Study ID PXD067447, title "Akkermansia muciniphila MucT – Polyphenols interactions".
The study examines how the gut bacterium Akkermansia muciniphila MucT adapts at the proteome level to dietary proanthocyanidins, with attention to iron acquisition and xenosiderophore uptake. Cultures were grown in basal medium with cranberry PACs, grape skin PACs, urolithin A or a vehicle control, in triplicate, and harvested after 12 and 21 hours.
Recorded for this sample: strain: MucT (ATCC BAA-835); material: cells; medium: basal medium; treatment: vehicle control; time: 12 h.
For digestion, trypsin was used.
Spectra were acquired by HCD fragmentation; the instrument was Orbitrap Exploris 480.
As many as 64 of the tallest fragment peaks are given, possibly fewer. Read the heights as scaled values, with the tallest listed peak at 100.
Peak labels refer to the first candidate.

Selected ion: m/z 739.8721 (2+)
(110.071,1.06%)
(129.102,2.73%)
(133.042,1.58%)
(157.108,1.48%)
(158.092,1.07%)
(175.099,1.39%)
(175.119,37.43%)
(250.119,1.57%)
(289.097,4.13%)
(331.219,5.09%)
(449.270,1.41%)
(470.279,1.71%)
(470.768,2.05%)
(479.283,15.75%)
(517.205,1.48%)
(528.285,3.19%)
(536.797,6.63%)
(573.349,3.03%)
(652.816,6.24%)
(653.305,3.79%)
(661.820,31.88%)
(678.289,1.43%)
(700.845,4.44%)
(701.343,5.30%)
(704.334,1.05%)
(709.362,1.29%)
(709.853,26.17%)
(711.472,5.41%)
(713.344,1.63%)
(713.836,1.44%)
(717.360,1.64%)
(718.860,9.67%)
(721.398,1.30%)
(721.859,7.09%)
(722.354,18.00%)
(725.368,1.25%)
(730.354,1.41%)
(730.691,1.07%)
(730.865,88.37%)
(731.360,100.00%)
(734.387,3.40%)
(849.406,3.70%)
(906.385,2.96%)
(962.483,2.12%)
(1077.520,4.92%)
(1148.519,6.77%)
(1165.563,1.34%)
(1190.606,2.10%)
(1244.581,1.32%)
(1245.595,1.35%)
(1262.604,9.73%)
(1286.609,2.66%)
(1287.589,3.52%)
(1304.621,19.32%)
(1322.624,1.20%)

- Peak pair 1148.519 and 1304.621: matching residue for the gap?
  Peak-to-peak difference 156.102; matches arginine (R), residue mass 156.101.

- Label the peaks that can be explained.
  y1-H2O = 157.11; y1-NH3 = 158.09; y1 = 175.12; a2 = 250.12; y2 = 331.22; y7-H2O 2+ = 470.28; y7-NH3 2+ = 470.77; y7 2+ = 479.28; y8-NH3 2+ = 528.29; y8 2+ = 536.80; y4 = 573.35; b10 2+ = 652.82; b5 = 678.29; prec-H2O 2+ = 730.87; prec-NH3 2+ = 731.36; b7 = 906.39; b9 = 1148.52; b10-H2O = 1286.61; b10-NH3 = 1287.59; b10 = 1304.62

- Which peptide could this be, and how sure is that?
  NYEDRVELERR (secure, 99%)

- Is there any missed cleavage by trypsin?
  Missed after R5 and R10; count 2.

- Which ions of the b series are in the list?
  b5, b7, b9 and b10.

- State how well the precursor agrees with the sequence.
  A theoretical m/z of 739.8710 puts the error at +1.5 ppm.